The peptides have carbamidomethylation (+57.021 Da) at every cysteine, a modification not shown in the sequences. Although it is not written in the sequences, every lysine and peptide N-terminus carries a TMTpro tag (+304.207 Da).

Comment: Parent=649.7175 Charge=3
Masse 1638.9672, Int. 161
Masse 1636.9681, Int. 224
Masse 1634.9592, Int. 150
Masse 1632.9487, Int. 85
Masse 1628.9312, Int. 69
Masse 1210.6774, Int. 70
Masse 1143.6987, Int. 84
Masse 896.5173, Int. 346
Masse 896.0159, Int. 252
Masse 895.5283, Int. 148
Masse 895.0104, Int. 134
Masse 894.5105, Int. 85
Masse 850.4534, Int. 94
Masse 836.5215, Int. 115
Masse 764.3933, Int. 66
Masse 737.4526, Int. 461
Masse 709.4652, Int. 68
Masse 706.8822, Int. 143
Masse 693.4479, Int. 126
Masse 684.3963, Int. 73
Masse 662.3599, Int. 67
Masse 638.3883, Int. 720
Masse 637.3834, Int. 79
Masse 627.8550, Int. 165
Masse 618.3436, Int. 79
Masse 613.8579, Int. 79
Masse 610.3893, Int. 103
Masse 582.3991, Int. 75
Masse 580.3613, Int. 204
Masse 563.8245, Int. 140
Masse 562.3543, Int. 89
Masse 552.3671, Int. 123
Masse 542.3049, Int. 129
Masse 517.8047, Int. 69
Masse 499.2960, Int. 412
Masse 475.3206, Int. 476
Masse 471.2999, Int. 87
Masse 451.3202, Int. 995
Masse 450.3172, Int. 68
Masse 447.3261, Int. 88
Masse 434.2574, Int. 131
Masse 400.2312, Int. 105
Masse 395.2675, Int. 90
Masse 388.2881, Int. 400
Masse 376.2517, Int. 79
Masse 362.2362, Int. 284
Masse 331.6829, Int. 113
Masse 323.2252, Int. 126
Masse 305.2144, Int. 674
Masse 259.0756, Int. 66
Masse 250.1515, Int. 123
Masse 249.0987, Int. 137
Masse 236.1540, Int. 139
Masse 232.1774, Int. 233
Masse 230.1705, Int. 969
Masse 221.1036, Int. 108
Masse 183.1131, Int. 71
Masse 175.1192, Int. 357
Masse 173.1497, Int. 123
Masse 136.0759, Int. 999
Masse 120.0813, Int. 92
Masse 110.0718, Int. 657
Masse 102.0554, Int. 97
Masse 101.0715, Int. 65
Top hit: KMEEQLEK, fairly high
Mods: only the fixed ones; Theoretical neutral mass: 1946.1328 Da; Intensity explained: 20%; Backbone bonds with an ion: 4 of 7; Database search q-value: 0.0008; Neutral mass: 1946.131 Da; Residues whose order the peaks leave open: K1-E4
Peak assignments:
| m/z | ion |
|---|---|
| 451.3202 | y1 |
| 580.3613 | y2 |
| 693.4479 | y3 |
| 563.8245 | b4++ |
| 627.8550 | b5++ |
| 684.3963 | b6++ |
| 562.3543 | y2-H2O |
| 101.0715 | immonium Q |
| 102.0554 | immonium E |
| 305.2144 | intact tag |

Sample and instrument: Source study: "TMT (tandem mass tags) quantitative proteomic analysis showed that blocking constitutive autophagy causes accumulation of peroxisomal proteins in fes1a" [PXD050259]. The specimen is from Arabidopsis thaliana. Cleaved with trypsin. MS instrument: Q Exactive HF | fragmentation: HCD.